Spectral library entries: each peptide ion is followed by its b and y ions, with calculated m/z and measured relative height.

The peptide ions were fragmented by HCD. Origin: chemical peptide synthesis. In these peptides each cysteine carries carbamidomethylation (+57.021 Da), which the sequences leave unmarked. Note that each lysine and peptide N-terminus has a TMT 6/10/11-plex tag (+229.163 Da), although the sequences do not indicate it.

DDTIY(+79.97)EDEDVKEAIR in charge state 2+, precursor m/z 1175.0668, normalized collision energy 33
```
1889.910 (0.150) = y13
1675.778 (0.110) = y11
1432.748 (0.120) = y10
1405.525 (0.350) = b9
1303.706 (0.190) = y9
1290.498 (0.120) = b8
1188.679 (0.610) = y8
1161.455 (0.380) = b7
1059.636 (0.190) = y7
1046.428 (0.090) = b6
1031.469 (0.130) = b13^2+
1002.972 (0.440) = y14^2+
945.458 (0.210) = y13^2+
944.609 (1.000) = y6
917.385 (0.150) = b5
845.541 (0.120) = y5
674.356 (0.330) = b4
594.843 (0.090) = y8^2+
561.272 (0.260) = b3
488.283 (0.190) = y4
460.224 (0.990) = b2
359.240 (0.240) = y3
345.197 (0.620) = b1
288.203 (0.100) = y2
175.119 (0.560) = y1
```

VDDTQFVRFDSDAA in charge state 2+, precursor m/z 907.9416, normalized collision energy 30
```
1486.645 (0.063) = y13
1371.618 (0.095) = y12
1256.591 (0.221) = y11
1155.543 (0.032) = y10
1034.536 (0.095) = b7
1027.484 (0.032) = y9
935.467 (0.116) = b6
880.416 (0.032) = y8
863.418 (0.116) = b13^2+
827.899 (1.000) = b12^2+
788.399 (0.126) = b5
781.348 (0.042) = y7
770.386 (0.042) = b11^2+
726.870 (0.631) = b10^2+
669.356 (0.021) = b9^2+
660.340 (0.042) = b4
625.246 (0.021) = y6
595.822 (0.105) = b8^2+
559.292 (0.716) = b3
444.266 (0.358) = b2
329.239 (0.200) = b1
```

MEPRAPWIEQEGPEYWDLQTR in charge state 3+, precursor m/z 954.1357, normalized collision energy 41
```
1393.638 (0.010) = y11
1339.703 (0.020) = b9
1264.596 (0.070) = y10
1210.660 (0.010) = b8
1207.574 (0.040) = y9
1186.077 (0.030) = y19^2+
1172.549 (0.010) = b17^2+
1110.521 (0.030) = y8
1097.576 (0.030) = b7
1021.996 (0.010) = b15^2+
981.479 (0.120) = y7
940.464 (0.080) = b14^2+
875.943 (0.020) = b13^2+
827.416 (0.090) = b12^2+
818.416 (0.110) = y6
814.444 (0.020) = b5
798.906 (0.090) = b11^2+
743.407 (0.050) = b4
734.384 (0.090) = b10^2+
670.355 (0.150) = b9^2+
632.336 (0.140) = y5
605.834 (0.080) = b8^2+
587.306 (0.030) = b3
549.292 (0.120) = b7^2+
517.309 (1.000) = y4
490.253 (0.630) = b2
456.252 (0.040) = b6^2+
407.726 (0.030) = b5^2+
404.225 (0.110) = y3
372.207 (0.260) = b4^2+
361.211 (0.310) = b1
276.167 (0.140) = y2
175.119 (0.420) = y1
```

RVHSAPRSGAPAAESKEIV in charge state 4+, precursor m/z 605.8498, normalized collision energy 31
```
1004.583 (0.038) = y7
933.545 (0.038) = y6
808.945 (0.113) = b14^2+
804.503 (0.113) = y5
768.438 (0.076) = b18^3+
744.423 (0.151) = b13^2+
730.743 (1.000) = b17^3+
717.471 (0.038) = y4
708.905 (0.189) = b12^2+
687.729 (0.264) = b16^3+
679.043 (0.057) = y18^3+
624.860 (0.057) = b10^2+
600.334 (0.019) = y16^3+
568.643 (0.076) = b15^3+
539.632 (0.340) = b14^3+
496.618 (0.245) = b13^3+
472.939 (0.151) = b12^3+
449.260 (0.094) = b11^3+
416.909 (0.019) = b10^3+
386.271 (0.019) = b1
231.170 (0.076) = y2
118.086 (0.038) = y1
```

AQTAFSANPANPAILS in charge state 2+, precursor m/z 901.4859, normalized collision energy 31
```
1302.664 (0.270) = b11
1188.621 (0.210) = b10
1117.584 (0.020) = b9
1020.531 (1.000) = b8
906.488 (0.260) = b7
835.451 (0.160) = b6
782.441 (0.030) = y8
748.419 (0.280) = b5
614.351 (0.010) = y6
601.351 (0.210) = b4
530.314 (0.050) = b3
500.308 (0.310) = y5
429.266 (0.050) = b2
332.218 (0.020) = y3
301.207 (0.040) = b1
219.134 (0.020) = y2
```

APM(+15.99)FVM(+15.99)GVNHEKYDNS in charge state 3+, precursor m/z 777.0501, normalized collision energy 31
```
1235.585 (0.289) = y8
1121.542 (0.325) = y7
1055.529 (0.217) = b14^2+
1014.971 (0.289) = y15^2+
995.489 (0.157) = b7
984.484 (0.578) = y6
938.468 (0.108) = b6
855.441 (0.663) = y5
791.432 (0.361) = b5
769.859 (0.241) = y11^2+
737.855 (0.361) = b11^2+
696.341 (0.313) = y10^2+
692.364 (0.410) = b4
673.333 (0.229) = b10^2+
667.831 (0.205) = y9^2+
618.296 (0.603) = y8^2+
561.275 (0.639) = y7^2+
545.295 (0.277) = b3
301.207 (1.000) = b1
```

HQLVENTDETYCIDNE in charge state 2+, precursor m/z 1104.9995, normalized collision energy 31
```
1559.754 (0.158) = b11
1396.691 (0.193) = b10
1295.643 (0.246) = b9
1166.600 (0.421) = b8
1051.573 (0.175) = b7
974.451 (0.140) = b14^2+
950.526 (0.333) = b6
860.396 (0.228) = b12^2+
836.483 (0.526) = b5
780.381 (0.246) = b11^2+
707.440 (0.631) = b4
698.849 (1.000) = b10^2+
650.245 (0.175) = y5
648.325 (0.912) = b9^2+
608.372 (0.456) = b3
583.804 (0.614) = b8^2+
495.288 (0.368) = b2
490.214 (0.140) = y4
377.130 (0.193) = y3
367.229 (0.281) = b1
262.103 (0.123) = y2
```

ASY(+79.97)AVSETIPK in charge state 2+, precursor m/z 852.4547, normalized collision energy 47
```
1017.449 (0.050) = b7
888.407 (0.030) = b6
801.375 (0.160) = b5
702.306 (0.350) = b4
631.269 (0.230) = b3
586.413 (0.030) = y3
473.328 (1.000) = y2
388.239 (0.360) = b2
376.276 (0.270) = y1
301.207 (0.460) = b1
```

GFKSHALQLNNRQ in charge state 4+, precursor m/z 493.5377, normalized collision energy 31
```
885.490 (0.130) = y7
772.406 (0.440) = y6
664.398 (0.130) = b8^2+
644.347 (0.540) = y5
600.369 (0.340) = b7^2+
547.297 (1.000) = y9^2+
543.827 (0.760) = b6^2+
531.263 (0.410) = y4
508.308 (0.850) = b5^2+
480.962 (0.060) = b9^3+
443.268 (0.400) = b8^3+
439.779 (0.520) = b4^2+
417.220 (0.110) = y3
400.582 (0.190) = b7^3+
396.263 (0.050) = b3^2+
386.707 (0.030) = y6^2+
362.887 (0.720) = b6^3+
339.208 (0.580) = b5^3+
322.677 (0.030) = y5^2+
147.076 (0.600) = y1
```

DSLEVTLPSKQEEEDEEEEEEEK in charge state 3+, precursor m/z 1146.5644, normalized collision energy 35
```
1333.134 (0.140) = y18^2+
1282.611 (0.140) = y17^2+
1279.574 (0.220) = y8
1226.069 (0.670) = y16^2+
1080.060 (0.370) = b15^2+
1022.546 (0.100) = b14^2+
1021.489 (0.130) = y6
987.556 (0.380) = b7
892.446 (0.170) = y5
874.472 (0.810) = b6
828.982 (0.120) = b11^2+
773.424 (0.430) = b5
764.953 (0.200) = b10^2+
763.404 (0.200) = y4
674.356 (1.000) = b4
634.361 (0.190) = y3
545.313 (0.310) = b3
505.318 (0.260) = y2
432.229 (0.360) = b2
376.276 (0.670) = y1
345.197 (0.640) = b1
```

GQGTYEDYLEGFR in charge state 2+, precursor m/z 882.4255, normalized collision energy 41
```
1477.659 (0.010) = y12
1442.664 (0.020) = b11
1385.642 (0.010) = b10
1349.601 (0.060) = y11
1292.579 (0.020) = y10
1256.600 (0.040) = b9
1191.532 (0.060) = y9
1143.516 (0.180) = b8
1028.468 (0.050) = y8
980.452 (1.000) = b7
899.426 (0.170) = y7
865.425 (0.170) = b6
784.399 (0.940) = y6
736.383 (0.220) = b5
621.336 (0.100) = y5
573.319 (0.380) = b4
508.251 (0.120) = y4
472.272 (0.190) = b3
415.250 (0.270) = b2
379.209 (0.770) = y3
322.187 (0.080) = y2
287.192 (0.370) = b1
175.119 (0.660) = y1
```

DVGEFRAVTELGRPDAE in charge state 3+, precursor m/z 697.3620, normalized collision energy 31
```
1157.580 (0.055) = y11
1086.543 (0.027) = y10
987.474 (0.110) = y9
886.427 (0.041) = y8
873.444 (0.110) = y16^2+
830.454 (0.027) = b13^2+
823.910 (0.027) = y15^2+
777.398 (0.027) = b5
757.384 (0.151) = y7
752.404 (0.055) = b12^2+
730.878 (1.000) = y13^2+
723.893 (0.069) = b11^2+
667.351 (0.247) = b10^2+
657.344 (0.027) = y12^2+
644.300 (0.096) = y6
630.330 (0.945) = b4
602.830 (0.041) = b9^2+
587.278 (0.014) = y5
552.306 (0.041) = b8^2+
502.772 (0.041) = b7^2+
501.287 (0.041) = b3
467.253 (0.178) = b6^2+
444.266 (0.041) = b2
431.177 (0.178) = y4
345.197 (0.178) = b1
219.098 (0.041) = y2
148.060 (0.055) = y1
```

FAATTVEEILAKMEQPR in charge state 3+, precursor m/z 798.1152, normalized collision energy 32
```
1572.862 (0.308) = y11
1201.693 (0.615) = y8
1191.646 (0.338) = b9
1109.613 (0.492) = b16^2+
1088.608 (0.846) = y7
1078.562 (0.938) = b8
1061.087 (0.477) = b15^2+
1017.571 (0.446) = y6
1008.553 (0.815) = y16^2+
997.058 (0.584) = b14^2+
973.035 (0.354) = y15^2+
949.519 (0.662) = b7
937.516 (0.385) = y14^2+
932.536 (0.323) = b13^2+
867.016 (0.508) = b12^2+
820.477 (0.615) = b6
786.935 (0.231) = y11^2+
722.413 (0.584) = y10^2+
721.408 (0.815) = b5
660.313 (0.308) = y5
657.892 (0.477) = y9^2+
620.361 (0.369) = b4
601.350 (0.308) = y8^2+
544.808 (0.246) = y7^2+
529.273 (0.215) = y4
519.313 (0.446) = b3
509.289 (0.215) = y6^2+
448.276 (0.584) = b2
400.230 (0.600) = y3
377.239 (0.861) = b1
272.172 (0.815) = y2
175.119 (1.000) = y1
```

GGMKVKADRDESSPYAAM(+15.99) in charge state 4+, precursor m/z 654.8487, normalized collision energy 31
```
1155.130 (0.010) = b15^2+
1025.072 (0.020) = b13^2+
817.780 (0.490) = b17^3+
794.101 (1.000) = b16^3+
770.422 (0.650) = b15^3+
737.955 (0.040) = b8^2+
716.068 (0.070) = b14^3+
683.717 (0.130) = b13^3+
654.706 (0.010) = b12^3+
625.696 (0.020) = b11^3+
582.682 (0.080) = b10^3+
568.244 (0.020) = y5
492.305 (0.040) = b8^3+
308.127 (0.070) = y3
237.090 (0.400) = y2
166.053 (0.660) = y1
```